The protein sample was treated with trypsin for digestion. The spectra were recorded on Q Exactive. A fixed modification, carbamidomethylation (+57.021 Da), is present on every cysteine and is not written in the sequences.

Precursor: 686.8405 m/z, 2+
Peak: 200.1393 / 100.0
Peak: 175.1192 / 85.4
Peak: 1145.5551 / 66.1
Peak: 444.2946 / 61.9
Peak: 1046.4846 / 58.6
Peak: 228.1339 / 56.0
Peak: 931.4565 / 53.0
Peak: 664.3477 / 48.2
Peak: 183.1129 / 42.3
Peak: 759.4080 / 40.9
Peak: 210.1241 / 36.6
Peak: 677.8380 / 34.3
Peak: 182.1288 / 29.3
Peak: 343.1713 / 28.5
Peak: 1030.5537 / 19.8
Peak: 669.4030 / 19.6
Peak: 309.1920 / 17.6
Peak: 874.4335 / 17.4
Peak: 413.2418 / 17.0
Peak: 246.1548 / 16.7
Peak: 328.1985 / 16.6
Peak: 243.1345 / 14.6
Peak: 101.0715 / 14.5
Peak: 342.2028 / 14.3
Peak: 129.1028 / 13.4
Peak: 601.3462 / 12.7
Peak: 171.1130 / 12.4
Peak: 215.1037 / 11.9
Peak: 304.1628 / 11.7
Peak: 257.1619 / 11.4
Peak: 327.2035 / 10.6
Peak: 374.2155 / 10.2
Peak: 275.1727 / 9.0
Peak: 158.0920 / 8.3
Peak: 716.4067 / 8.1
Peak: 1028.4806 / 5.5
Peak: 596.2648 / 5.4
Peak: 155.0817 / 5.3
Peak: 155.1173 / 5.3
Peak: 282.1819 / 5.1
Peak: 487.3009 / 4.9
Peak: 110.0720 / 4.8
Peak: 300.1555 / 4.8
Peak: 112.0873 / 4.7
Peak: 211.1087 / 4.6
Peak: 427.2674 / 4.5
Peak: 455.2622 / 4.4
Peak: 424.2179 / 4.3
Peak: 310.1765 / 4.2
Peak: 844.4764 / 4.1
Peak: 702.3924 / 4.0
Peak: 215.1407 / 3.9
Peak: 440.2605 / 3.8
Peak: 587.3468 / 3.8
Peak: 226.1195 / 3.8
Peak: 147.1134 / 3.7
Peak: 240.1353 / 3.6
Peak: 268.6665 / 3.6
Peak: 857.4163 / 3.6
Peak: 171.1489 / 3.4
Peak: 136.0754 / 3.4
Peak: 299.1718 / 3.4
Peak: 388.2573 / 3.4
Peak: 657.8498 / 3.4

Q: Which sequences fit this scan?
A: QVVDGDGTNLQAR
Confidence: 90%

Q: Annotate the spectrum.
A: 101.0715 a1; 112.0873 R-17 immonium; 158.0920 y1-17; 175.1192 y1; 200.1393 a2; 210.1241 b2-18; 211.1087 b2-17; 215.1037 int VD; 228.1339 b2; 246.1548 y2; 309.1920 b3-18; 310.1765 b3-17; 327.2035 b3; 374.2155 y3; 424.2179 b4-18; 487.3009 y4; 596.2648 b6-18; 601.3462 y5; 677.8380 precursor-18^2; 702.3924 y6; 759.4080 y7; 857.4163 y8-17; 874.4335 y8; 931.4565 y9; 1028.4806 y10-18; 1046.4846 y10; 1145.5551 y11

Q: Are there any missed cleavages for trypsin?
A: There are none.

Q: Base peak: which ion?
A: The peak at m/z 200.1393 belongs to a2, i.e. the first 2 residues (QV), charge 1+, minus CO.